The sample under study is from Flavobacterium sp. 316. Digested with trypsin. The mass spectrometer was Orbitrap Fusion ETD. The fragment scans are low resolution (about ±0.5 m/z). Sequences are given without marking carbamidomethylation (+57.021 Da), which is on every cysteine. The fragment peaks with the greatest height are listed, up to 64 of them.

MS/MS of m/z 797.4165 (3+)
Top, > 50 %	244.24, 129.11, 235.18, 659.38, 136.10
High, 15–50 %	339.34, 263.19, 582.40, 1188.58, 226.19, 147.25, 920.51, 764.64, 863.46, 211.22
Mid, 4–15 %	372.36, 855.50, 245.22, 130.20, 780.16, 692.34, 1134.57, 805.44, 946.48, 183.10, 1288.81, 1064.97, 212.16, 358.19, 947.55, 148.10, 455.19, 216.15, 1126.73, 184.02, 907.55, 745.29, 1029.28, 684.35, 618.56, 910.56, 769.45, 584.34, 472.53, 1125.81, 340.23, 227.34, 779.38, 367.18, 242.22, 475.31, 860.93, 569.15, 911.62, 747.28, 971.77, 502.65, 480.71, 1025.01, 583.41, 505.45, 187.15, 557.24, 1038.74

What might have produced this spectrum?
1. VYADKDGNPAAYSKDNVPLKPK	99%

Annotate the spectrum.
244.24 → y2
129.11 → y1-H2O
235.18 → a2
136.10 → immonium Y
263.19 → b2
582.40 → y5
226.19 → y2-H2O
147.25 → y1
764.64 → y14^2 or y21^3
863.46 → b8
372.36 → y3
855.50 → b16^2
692.34 → b6
1288.81 → y11
1064.97 → y20^2 or b20-H2O^2
907.55 → y17^2
1029.28 → y19^2
910.56 → y8
1125.81 → y10
971.77 → y18^2
480.71 → b9^2
583.41 → y5 isotope
1038.74 → y9

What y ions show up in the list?
y1, y2, y3, y5, y8, y9, y10, y11, y17, y18 and y19.

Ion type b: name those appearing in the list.
b2, b6, b8, b9 and b16.

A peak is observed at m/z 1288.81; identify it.
m/z 1288.81: y11, the last 11 residues (YSKDNVPLKPK), charge 1+.

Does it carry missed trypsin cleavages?
The missed-cleavage count is 2, with no cut after K5 and K14.